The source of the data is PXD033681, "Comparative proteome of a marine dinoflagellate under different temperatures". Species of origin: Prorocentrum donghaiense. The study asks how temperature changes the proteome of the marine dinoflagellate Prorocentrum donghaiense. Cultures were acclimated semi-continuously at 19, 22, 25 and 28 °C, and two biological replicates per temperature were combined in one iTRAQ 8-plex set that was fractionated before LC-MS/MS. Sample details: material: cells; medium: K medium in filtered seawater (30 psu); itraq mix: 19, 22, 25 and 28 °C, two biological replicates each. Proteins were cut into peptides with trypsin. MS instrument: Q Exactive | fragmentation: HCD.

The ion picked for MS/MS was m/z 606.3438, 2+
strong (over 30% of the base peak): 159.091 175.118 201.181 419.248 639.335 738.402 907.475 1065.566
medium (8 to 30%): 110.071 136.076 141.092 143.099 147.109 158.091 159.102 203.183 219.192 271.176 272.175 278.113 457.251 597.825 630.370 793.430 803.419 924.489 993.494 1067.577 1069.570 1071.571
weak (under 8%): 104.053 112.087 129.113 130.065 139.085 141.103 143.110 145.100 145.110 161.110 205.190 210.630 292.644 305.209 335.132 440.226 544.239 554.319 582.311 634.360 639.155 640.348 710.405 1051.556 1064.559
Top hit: [+304.2054]-NYGVWLR
Certainty: 99%
PTMs: an iTRAQ 8-plex tag on the N-terminus
Elemental formula: C50[13C]7H86N15[15N]O13
Calculated mass: 1210.6765 Da
Precursor error: -2.9 ppm
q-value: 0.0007
Measured neutral mass: 1210.673 Da
Residues the ladder does not order: none
Fragment annotation:
immonium R-NH3: 112.087
immonium R: 129.113
immonium Y: 136.076
y1-NH3: 158.091
immonium W: 159.091
y1: 175.118
y2-NH3: 271.176
cleaved tag: 305.209
b1: 419.248
y3-NH3: 457.251
a2: 554.319
b2: 582.311
parent-NH3++: 597.825
y5: 630.370
b3: 639.335
a4: 710.405
b4: 738.402
y6: 793.430
b5-NH3: 907.475
b5: 924.489